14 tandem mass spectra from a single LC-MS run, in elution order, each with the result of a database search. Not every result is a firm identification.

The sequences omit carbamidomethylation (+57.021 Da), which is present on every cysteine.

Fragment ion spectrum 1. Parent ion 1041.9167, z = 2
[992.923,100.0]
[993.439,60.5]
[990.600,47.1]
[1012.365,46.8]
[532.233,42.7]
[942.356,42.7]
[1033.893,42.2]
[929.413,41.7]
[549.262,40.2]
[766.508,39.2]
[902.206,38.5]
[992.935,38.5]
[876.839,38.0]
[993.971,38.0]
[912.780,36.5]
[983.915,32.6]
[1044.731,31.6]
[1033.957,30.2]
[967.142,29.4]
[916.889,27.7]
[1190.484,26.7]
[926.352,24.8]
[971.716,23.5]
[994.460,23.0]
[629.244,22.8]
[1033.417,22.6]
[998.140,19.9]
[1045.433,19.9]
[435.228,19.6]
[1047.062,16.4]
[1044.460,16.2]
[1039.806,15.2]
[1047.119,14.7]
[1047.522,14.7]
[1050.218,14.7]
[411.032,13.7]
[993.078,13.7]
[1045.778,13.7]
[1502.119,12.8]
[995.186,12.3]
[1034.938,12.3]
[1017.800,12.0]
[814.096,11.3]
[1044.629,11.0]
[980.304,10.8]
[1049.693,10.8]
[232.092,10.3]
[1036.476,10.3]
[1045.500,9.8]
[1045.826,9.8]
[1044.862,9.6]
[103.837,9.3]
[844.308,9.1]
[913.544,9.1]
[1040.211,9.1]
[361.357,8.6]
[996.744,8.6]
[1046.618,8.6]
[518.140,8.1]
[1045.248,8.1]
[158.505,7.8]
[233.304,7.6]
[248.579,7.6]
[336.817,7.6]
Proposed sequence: KMSGGSTMS[Phospho]SGGGNTNNSNSK (unlikely, 20%) or KMSGGSTMSS[Phospho]GGGNTNNSNSK (unlikely, 15%) or KMSGGS[Phospho]TMSSGGGNTNNSNSK (unlikely, 5%) or KMSGGST[Phospho]MSSGGGNTNNSNSK (unlikely, 5%)
The doubt is over which residue is modified.
Fragment assignments (best match):
y4: 435.228
y5: 549.262
y5-NH3: 532.233
prec-H3PO4++: 992.923
prec-NH3++: 1033.417

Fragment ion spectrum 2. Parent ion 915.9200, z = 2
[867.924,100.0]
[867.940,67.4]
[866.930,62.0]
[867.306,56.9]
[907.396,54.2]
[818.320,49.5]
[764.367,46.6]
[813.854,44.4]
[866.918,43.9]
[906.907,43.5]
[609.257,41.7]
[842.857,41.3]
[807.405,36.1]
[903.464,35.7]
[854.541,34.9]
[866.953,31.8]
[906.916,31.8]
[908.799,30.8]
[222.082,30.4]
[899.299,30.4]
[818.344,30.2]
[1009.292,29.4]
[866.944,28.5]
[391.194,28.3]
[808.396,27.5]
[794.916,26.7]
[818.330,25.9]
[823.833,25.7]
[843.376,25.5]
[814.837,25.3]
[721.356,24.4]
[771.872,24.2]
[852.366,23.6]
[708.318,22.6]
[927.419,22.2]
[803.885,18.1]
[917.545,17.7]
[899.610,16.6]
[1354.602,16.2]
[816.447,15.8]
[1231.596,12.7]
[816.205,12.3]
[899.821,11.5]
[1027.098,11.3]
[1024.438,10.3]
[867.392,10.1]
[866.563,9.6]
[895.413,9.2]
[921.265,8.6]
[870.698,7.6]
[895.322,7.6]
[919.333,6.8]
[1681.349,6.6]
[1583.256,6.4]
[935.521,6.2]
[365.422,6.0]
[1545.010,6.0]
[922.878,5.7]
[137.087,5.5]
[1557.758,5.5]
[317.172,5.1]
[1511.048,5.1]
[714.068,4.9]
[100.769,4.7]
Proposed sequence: RRS[Phospho]EVVESTTESQDK (probable, 90%)
Fragment assignments:
y8: 895.413
y9: 1024.438
b4: 609.257
b5: 708.318
b11: 1354.602
b14++: 842.857
prec-H3PO4++: 866.930
prec-H2O++: 906.907
prec-NH3++: 907.396

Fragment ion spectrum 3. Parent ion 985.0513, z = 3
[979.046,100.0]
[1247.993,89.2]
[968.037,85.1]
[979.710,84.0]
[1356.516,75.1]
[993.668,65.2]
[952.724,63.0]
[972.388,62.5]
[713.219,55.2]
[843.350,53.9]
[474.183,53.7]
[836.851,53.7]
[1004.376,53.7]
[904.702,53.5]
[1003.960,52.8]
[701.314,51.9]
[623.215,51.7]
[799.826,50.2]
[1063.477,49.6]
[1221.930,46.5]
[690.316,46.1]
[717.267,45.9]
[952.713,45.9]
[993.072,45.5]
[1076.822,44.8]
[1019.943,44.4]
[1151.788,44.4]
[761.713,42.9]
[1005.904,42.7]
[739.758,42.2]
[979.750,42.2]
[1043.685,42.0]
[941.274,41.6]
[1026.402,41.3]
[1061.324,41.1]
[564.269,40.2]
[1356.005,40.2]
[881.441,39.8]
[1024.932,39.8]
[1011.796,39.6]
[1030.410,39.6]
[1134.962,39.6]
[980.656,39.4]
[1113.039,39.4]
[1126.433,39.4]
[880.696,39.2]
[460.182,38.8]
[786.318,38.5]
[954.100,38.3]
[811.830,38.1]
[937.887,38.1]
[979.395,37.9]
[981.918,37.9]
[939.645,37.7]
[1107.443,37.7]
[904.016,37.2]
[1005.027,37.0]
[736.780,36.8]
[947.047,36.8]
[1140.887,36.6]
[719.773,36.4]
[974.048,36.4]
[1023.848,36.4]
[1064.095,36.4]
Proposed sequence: DQSEQETSDADQHVTSNAS[Phospho]DSESSYR (unlikely, 30%) or DQSEQETSDADQHVTS[Phospho]NASDSESSYR (unlikely, 15%) or DQSEQETSDADQHVT[Phospho]SNASDSESSYR (unlikely, 5%)
The doubt is over which residue is modified.
Fragment assignments (best match):
y7: 843.350
y24+++: 904.016
b6: 717.267
b18++: 972.388
prec-H2O+++: 979.046

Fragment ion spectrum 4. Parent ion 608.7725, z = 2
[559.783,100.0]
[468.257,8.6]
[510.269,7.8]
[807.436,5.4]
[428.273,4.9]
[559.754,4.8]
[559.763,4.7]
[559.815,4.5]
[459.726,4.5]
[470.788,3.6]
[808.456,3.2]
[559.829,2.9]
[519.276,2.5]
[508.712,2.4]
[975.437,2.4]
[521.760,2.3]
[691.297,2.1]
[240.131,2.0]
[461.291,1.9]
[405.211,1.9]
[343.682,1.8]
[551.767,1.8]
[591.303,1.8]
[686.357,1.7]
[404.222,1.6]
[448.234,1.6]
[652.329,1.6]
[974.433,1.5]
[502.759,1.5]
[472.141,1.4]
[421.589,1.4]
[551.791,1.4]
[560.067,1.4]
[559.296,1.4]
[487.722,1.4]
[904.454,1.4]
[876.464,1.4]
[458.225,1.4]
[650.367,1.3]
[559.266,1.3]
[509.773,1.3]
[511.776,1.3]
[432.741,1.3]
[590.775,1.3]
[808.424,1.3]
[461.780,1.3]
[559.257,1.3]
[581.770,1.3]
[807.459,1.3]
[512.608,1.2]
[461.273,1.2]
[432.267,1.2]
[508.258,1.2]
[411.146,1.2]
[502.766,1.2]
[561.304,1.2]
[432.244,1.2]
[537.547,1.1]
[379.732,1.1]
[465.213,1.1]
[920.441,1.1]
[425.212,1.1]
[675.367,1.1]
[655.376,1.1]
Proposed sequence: SLS[Phospho]YEEPRR (probable, 90%)
Fragment assignments:
y3: 428.273
y5: 686.357
y5++: 343.682
y6++: 425.212
y7++: 508.712
y7-H3PO4++: 459.726
b6-H3PO4: 691.297
prec-H3PO4++: 559.783

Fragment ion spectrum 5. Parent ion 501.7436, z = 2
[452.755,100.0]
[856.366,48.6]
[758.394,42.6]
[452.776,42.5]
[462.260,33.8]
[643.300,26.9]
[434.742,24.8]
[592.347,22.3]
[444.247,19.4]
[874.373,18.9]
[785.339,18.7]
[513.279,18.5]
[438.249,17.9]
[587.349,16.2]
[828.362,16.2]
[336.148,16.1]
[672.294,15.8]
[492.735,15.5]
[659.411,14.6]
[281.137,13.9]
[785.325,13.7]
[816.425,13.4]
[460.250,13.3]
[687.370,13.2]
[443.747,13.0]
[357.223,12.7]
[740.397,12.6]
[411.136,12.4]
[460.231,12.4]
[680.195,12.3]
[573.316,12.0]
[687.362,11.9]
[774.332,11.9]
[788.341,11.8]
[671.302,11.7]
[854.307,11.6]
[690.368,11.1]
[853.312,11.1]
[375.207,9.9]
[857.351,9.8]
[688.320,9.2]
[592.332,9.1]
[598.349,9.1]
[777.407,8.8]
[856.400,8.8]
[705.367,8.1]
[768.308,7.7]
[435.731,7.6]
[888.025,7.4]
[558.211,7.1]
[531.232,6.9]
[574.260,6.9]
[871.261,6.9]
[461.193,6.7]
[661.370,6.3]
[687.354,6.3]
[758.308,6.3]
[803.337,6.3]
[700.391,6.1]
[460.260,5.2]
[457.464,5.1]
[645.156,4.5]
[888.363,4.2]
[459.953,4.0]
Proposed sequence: RSS[Phospho]FLNAK (possible, 60%) or RS[Phospho]SFLNAK (unlikely, 35%)
The doubt is over which residue is modified.
Fragment assignments (best match):
y5: 592.347
b3: 411.136
b4: 558.211
b5: 671.302
b5++: 336.148
b6: 785.339
b7: 856.366
y6-H3PO4: 661.370
y7-H2O: 828.362
b4-H3PO4: 460.231
b5-H3PO4: 573.316
b6-H3PO4: 687.354
b6-NH3: 768.308
b7-H3PO4: 758.394
a5: 643.300
prec-H3PO4++: 452.755
prec-H2O++: 492.735
int. FLN: 375.207

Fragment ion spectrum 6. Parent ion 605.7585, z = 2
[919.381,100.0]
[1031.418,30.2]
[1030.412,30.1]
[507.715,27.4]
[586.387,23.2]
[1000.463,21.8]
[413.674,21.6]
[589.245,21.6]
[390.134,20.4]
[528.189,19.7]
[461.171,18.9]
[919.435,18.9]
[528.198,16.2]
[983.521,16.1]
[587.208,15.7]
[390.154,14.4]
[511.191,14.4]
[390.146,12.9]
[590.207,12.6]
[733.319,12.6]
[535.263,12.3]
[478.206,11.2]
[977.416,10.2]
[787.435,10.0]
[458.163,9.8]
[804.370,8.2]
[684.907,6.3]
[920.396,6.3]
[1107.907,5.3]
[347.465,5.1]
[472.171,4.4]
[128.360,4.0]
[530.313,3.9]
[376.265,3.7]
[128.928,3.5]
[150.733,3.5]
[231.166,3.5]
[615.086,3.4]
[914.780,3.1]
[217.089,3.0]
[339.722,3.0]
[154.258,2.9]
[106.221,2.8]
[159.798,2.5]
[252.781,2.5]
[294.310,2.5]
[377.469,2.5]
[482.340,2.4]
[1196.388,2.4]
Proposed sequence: YQDAETLY[Phospho]K (likely, 80%)
Fragment assignments:
y2: 390.146
y5: 733.319
y6: 804.370
y7: 919.381
y8-NH3: 1030.412
b3-NH3: 390.134
b4-NH3: 461.171
b5-NH3: 590.207
int. ETLY[Phospho]: 587.208
y8-NH3 iso1: 1031.418

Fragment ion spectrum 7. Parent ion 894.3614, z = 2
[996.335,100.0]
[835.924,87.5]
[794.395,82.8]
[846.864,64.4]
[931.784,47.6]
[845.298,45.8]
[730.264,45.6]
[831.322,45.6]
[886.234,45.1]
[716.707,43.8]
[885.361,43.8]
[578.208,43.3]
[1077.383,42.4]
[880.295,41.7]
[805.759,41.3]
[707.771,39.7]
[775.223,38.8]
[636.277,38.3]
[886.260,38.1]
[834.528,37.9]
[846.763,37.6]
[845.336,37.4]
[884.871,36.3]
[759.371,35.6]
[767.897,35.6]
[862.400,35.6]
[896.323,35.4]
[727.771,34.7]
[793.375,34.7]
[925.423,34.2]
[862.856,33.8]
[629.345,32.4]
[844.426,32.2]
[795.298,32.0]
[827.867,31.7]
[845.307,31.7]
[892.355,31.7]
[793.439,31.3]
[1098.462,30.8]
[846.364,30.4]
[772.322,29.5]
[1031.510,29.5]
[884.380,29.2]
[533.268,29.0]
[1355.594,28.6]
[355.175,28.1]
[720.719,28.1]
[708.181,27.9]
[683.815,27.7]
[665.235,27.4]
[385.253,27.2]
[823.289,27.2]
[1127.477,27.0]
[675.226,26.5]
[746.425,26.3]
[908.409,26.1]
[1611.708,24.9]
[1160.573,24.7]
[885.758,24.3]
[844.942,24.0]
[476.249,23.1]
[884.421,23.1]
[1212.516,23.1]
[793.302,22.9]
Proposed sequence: MGGGGAM[Oxidation]NMGDPYGSGGQK (likely, 75%) or MGGGGAMNM[Oxidation]GDPYGSGGQK (unlikely, 10%)
The doubt is over which residue is modified.
Fragment assignments (best match):
y5: 476.249
y6: 533.268
y8: 793.375
y9: 908.409
b7: 578.208
b9: 823.289
b10: 880.295
b8-NH3: 675.226
a9: 795.298
prec-H2O++: 885.361

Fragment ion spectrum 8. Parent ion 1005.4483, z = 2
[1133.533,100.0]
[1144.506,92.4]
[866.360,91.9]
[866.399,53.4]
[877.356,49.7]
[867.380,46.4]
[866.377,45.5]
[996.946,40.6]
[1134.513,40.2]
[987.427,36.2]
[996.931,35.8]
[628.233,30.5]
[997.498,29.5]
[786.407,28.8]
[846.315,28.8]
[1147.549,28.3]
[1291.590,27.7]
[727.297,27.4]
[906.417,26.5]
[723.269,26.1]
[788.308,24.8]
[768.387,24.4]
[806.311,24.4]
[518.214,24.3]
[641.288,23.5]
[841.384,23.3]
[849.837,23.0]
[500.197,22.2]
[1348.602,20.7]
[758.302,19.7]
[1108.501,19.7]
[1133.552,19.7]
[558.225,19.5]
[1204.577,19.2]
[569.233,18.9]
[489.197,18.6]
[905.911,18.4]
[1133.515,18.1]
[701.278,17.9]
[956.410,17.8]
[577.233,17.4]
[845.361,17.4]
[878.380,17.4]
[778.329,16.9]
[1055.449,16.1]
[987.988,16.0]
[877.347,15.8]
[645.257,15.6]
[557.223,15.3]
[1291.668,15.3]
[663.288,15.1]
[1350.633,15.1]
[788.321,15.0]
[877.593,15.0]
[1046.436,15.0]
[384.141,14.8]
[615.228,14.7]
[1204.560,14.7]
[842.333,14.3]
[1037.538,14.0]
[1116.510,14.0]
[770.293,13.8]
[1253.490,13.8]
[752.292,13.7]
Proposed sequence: AETSEGSGSAPAVPEASAS[Phospho]PK (likely, 75%) or AETSEGSGSAPAVPEAS[Phospho]ASPK (unlikely, 15%)
The doubt is over which residue is modified.
Fragment assignments (best match):
y5: 569.233
y8: 866.360
y11: 1133.515
y12: 1204.560
y13: 1291.590
y14: 1348.602
b5: 518.214
b9: 806.311
b10: 877.356
b13: 1144.506
y7-NH3: 752.292
y8-H3PO4: 768.387
y11-NH3: 1116.510
b5-H2O: 500.197
b6-H2O: 557.223
b8-H2O: 701.278
b9-H2O: 788.308
b11-H2O: 956.410
prec-NH3++: 996.931

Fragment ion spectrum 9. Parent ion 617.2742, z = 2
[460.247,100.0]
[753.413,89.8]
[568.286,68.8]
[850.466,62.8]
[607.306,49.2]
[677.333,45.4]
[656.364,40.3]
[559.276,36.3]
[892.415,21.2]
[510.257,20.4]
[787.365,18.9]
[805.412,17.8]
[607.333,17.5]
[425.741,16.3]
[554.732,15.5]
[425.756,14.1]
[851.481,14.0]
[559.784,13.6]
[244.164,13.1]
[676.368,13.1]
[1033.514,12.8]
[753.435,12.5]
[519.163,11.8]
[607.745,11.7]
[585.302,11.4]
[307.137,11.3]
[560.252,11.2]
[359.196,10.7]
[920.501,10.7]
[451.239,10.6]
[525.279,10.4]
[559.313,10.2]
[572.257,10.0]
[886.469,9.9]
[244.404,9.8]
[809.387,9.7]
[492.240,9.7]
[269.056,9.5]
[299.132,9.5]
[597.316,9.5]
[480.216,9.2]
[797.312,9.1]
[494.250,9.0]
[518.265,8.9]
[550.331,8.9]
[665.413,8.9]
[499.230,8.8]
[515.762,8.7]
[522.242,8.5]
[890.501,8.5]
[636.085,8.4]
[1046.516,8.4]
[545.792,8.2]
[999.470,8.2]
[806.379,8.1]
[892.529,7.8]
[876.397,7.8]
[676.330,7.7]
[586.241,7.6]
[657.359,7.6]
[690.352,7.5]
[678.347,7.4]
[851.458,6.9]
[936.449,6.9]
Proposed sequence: SES[Phospho]PPPLSDPK (probable, 90%) or S[Phospho]ESPPPLSDPK (unlikely, 10%)
The doubt is over which residue is modified.
Fragment assignments (best match):
y2: 244.164
y3: 359.196
y5: 559.313
y6: 656.364
y7: 753.413
y8: 850.466
y8++: 425.741
y9-H2O: 999.470
y9-H3PO4++: 460.247
b5-H3PO4: 480.216
b7-H3PO4: 690.352
b9-H3PO4: 892.415
prec-H3PO4++: 568.286
int. PPLSD: 510.257

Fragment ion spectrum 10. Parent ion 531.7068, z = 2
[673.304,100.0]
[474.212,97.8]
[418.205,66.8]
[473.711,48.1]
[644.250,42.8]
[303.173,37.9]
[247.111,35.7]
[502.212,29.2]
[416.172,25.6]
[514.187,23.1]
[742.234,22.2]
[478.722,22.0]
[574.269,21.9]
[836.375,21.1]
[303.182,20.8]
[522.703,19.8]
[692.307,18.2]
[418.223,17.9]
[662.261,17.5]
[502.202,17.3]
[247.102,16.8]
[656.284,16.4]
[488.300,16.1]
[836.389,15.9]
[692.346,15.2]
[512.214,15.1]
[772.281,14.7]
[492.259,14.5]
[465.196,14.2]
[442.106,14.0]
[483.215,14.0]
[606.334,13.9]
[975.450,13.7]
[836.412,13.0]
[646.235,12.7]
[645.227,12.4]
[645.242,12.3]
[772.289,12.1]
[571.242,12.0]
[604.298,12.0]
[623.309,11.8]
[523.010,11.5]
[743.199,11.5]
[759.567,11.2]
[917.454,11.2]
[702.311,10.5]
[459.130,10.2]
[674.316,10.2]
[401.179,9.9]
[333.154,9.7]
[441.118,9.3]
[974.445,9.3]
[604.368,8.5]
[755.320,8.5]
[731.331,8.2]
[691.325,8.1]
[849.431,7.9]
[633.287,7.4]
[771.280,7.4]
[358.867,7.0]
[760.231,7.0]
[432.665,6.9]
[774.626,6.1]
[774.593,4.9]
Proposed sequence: QYS[Phospho]WDQR (probable, 90%) or QY[Phospho]SWDQR (unlikely, 5%)
The doubt is over which residue is modified.
Fragment assignments (best match):
y2: 303.173
y3: 418.205
y5: 771.280
b3: 459.130
b5: 760.231
y3-NH3: 401.179
y5-H3PO4: 673.304
y6-H3PO4: 836.375
b3-H2O: 441.118
b3-NH3: 442.106
b5-H3PO4: 662.261
b5-H2O: 742.234
b5-NH3: 743.199
prec-H2O++: 522.703

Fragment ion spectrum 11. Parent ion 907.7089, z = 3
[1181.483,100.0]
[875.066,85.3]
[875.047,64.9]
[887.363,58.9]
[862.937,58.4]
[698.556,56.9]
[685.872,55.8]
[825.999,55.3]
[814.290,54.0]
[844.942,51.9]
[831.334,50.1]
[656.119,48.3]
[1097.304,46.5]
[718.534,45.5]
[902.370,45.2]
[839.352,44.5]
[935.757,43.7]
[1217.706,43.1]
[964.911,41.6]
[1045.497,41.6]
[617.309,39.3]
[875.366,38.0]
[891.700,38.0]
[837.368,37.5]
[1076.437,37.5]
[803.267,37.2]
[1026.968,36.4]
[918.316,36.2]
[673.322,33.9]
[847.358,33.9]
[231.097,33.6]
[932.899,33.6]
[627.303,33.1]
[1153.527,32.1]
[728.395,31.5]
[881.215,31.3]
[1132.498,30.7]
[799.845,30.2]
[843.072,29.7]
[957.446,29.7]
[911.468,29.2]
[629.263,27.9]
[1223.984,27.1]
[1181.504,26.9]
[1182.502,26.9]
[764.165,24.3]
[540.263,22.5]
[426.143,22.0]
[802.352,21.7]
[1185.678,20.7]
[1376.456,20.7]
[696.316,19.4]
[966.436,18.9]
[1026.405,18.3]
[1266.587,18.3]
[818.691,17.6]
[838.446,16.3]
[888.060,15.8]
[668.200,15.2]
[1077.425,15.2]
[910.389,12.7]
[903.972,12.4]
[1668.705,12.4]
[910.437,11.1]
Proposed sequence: TEEPLGS[Phospho]PHPSGTVES[Phospho]PGEGPQDTR (probable, 85%)
Fragment assignments:
y6: 673.322
y16++: 847.358
y20++: 1076.437
y22++: 1181.483
b2: 231.097
b6: 627.303
b15++: 799.845
y22-H3PO4++: 1132.498
b7-H3PO4: 696.316
prec-H3PO4+++: 875.047

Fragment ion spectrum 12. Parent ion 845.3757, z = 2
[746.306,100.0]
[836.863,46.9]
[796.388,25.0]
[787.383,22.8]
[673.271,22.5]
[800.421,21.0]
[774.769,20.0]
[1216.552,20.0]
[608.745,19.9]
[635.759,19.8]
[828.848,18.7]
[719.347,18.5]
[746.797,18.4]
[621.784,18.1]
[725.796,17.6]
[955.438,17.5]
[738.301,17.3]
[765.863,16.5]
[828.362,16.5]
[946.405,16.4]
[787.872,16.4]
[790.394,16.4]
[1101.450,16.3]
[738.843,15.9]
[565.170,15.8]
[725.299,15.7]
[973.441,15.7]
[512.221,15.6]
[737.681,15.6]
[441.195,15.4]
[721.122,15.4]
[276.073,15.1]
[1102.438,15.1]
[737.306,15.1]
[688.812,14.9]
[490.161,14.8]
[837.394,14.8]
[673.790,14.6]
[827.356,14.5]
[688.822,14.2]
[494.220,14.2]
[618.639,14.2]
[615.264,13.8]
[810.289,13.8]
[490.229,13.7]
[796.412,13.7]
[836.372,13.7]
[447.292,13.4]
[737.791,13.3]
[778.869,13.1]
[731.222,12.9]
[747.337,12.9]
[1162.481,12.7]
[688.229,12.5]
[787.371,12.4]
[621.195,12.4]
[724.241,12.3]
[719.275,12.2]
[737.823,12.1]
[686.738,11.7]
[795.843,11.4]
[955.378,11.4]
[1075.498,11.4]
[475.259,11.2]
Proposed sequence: VVFENEQDNS[Phospho]SLTK (possible, 40%) or VVFENEQDNSS[Phospho]LTK (unlikely, 35%) or VVFENEQDNSSLT[Phospho]K (unlikely, 15%)
The doubt is over which residue is modified.
Fragment assignments (best match):
y5: 615.264
y9: 1101.450
y12++: 746.306
y13++: 795.843
b4: 475.259
y8-NH3: 955.378
y12-H2O++: 737.306
y12-NH3++: 737.791
prec-H3PO4++: 796.388
prec-H2O++: 836.372
prec-NH3++: 836.863
int. VFEN: 490.229

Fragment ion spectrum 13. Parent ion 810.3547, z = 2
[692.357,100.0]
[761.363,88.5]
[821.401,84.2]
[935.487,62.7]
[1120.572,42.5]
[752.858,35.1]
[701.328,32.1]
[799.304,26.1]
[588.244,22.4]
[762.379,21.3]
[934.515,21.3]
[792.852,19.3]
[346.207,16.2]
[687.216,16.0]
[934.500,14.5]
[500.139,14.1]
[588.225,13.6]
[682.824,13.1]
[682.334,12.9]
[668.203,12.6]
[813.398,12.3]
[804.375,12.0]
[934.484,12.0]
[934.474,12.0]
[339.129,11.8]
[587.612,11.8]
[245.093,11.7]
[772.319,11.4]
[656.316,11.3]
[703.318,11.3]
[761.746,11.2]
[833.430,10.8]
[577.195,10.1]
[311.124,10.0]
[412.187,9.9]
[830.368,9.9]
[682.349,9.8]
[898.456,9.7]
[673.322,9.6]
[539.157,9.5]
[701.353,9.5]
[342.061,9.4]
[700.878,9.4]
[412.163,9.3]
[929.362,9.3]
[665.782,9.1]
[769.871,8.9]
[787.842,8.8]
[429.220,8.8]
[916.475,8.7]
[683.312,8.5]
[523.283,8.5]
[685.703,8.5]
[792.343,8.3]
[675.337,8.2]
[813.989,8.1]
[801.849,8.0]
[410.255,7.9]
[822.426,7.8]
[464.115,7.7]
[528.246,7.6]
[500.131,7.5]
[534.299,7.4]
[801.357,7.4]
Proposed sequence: SAS[Phospho]SSWLEGTSTQAK (possible, 45%) or SASS[Phospho]SWLEGTSTQAK (unlikely, 25%) or SASSS[Phospho]WLEGTSTQAK (unlikely, 10%) or S[Phospho]ASSSWLEGTSTQAK (unlikely, 5%)
The doubt is over which residue is modified.
Fragment assignments (best match):
y3: 346.207
y7: 692.357
y8: 821.401
y9: 934.484
y10: 1120.572
b5: 500.139
b7: 799.304
y7-NH3: 675.337
y8-NH3: 804.375
y9-H2O: 916.475
y13-H3PO4++: 682.334
b6-H3PO4: 588.244
b6-H2O: 668.203
b7-H3PO4: 701.328
b8-H3PO4: 830.368
prec-H3PO4++: 761.363

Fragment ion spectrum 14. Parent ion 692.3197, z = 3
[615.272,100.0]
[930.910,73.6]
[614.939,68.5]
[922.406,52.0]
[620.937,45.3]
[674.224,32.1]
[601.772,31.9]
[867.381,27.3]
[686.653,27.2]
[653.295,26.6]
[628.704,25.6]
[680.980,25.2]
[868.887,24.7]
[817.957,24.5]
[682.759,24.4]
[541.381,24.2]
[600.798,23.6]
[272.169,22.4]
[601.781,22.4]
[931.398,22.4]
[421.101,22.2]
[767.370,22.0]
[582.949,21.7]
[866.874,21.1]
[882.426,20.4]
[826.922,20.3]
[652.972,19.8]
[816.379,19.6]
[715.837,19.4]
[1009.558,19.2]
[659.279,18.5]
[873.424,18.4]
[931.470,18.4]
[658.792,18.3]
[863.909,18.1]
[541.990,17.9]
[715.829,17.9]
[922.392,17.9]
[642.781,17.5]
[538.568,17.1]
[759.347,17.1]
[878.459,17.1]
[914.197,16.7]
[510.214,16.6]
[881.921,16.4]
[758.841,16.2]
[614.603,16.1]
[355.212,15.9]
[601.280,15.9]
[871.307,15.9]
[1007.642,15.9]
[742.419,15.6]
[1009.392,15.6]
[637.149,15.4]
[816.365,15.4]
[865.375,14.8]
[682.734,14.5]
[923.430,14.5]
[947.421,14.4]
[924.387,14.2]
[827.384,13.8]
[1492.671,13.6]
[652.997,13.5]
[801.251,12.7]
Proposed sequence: TLQTDSIDSFETQRT[Phospho]PR (probable, 85%) or TLQTDSIDS[Phospho]FETQRTPR (unlikely, 10%) or TLQTDSIDSFET[Phospho]QRTPR (unlikely, 5%)
The doubt is over which residue is modified.
Fragment assignments (best match):
y2: 272.169
y9++: 601.280
y10++: 658.792
y12++: 758.841
y13++: 816.365
y14++: 866.874
y15++: 930.910
y3-H3PO4: 355.212
y13-H3PO4++: 767.370
y15-H3PO4++: 881.921
y15-NH3++: 922.392
prec-NH3+++: 686.653
y9++ iso1: 601.781
y12++ iso1: 759.347
y14++ iso1: 867.381
y15-H3PO4++ iso1: 882.426

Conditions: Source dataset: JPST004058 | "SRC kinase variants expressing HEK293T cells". The sample analysed here came from Homo sapiens. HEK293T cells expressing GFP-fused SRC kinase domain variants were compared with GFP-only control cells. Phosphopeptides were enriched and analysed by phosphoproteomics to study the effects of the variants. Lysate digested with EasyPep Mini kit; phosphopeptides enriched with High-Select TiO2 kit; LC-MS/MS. Conditions of this sample: strain: HEK293T; material: cell lysate; extract: TiO2 phosphopeptide enrichment. The digestion used trypsin.